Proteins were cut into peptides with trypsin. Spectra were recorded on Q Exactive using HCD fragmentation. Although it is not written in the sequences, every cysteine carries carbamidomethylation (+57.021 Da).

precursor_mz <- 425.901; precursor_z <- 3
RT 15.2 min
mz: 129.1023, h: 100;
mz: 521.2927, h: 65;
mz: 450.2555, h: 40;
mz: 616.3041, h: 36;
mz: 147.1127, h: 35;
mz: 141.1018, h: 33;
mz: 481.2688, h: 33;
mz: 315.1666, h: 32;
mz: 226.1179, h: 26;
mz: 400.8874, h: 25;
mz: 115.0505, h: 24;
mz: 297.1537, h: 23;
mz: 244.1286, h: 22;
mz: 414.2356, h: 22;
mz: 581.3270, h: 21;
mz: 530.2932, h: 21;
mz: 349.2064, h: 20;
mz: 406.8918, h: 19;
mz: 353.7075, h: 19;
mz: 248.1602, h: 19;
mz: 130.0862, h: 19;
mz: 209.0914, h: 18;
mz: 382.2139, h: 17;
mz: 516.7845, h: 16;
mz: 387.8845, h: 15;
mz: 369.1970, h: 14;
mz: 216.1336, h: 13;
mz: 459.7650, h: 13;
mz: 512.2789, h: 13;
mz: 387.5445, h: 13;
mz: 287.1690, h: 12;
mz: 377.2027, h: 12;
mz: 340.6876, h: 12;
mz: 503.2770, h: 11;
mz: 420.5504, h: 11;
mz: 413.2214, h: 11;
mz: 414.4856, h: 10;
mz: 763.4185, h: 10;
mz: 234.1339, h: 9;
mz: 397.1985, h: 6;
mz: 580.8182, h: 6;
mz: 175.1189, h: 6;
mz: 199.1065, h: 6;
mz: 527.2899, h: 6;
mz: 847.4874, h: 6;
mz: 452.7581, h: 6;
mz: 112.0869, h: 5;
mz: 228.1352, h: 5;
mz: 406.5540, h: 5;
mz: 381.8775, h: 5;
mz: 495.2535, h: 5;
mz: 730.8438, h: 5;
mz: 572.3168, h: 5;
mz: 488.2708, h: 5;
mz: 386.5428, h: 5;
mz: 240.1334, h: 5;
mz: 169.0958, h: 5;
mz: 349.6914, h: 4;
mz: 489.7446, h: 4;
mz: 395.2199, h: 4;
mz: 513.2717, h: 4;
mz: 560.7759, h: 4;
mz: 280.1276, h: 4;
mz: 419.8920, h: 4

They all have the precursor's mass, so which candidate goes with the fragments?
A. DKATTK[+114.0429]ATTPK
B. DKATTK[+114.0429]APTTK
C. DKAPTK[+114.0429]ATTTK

Which one? C, DKAPTK[+114.0429]ATTTK.

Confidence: 0.99
Peak annotations: y1-H2O (129.1023), y1-NH3 (130.0862), int AP-CO (141.1018), y1 (147.1127), int AP (169.0958), int PT (199.1065), a2 (216.1336), b2-H2O (226.1179), b2 (244.1286), y2 (248.1602), a3 (287.1690), b3-H2O (297.1537), b3 (315.1666), y3 (349.2064), b6-H2O(2+) (369.1970), y6(2+) (382.2139), precursor-H2O(3+) (419.8920), y4 (450.2555), y8(2+) (481.2688), b5-H2O (495.2535), y5-H2O (503.2770), int APTK[+114.0429] (512.2789), b5 (513.2717), y9(2+) (516.7845), y5 (521.2927), y10-NH3(2+) (572.3168)